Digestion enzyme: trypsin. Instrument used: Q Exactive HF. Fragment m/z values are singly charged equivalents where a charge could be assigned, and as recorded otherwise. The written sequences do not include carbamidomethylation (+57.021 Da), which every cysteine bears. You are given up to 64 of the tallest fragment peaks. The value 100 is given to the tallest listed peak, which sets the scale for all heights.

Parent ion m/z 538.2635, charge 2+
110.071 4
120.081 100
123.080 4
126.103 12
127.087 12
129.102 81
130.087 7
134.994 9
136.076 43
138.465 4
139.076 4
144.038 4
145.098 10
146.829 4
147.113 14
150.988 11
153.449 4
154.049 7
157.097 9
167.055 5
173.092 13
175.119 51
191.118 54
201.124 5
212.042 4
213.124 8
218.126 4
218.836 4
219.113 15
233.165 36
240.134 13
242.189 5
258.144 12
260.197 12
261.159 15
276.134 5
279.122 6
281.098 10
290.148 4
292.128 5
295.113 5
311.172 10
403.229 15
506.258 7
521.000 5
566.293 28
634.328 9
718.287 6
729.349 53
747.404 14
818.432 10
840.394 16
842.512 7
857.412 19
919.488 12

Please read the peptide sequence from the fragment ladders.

Precursor record: m/z 538.2635 | charge 2+ | neutral mass 1074.512 Da.

y ions: C-terminus first, starting mass water plus a proton (19.018):
y1 175.119: +156.101 = R
y2 290.148: +115.029 = D
y3 403.229: +113.081 = L/I
y4 566.293: +163.064 = Y
y5 729.349: +163.056 = Y
y6 857.412: +128.063 = Q
The whole peptide (MH+) lies 218.11 above the last y ion, matching perhaps A + F (order unknown)

Reading, N- to C-terminus: [218.11 Da]QYYLDR (unresolved stretches are given as masses). I and L are not distinguished.

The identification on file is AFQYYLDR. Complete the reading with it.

Gap 218.11 -> AF (218.106)
The whole peptide comes to 1074.513 Da, against 1074.512 measured.

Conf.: 99%
Assignments: {"immonium F": 120.08, "a2": 191.12, "y5": 729.35, "y1": 175.12, "immonium Y": 136.08, "y4": 566.29, "y6": 857.41, "y6-17": 840.39, "y3": 403.23, "b2": 219.11, "internal QY": 292.13, "internal FQ": 276.13, "y2": 290.15}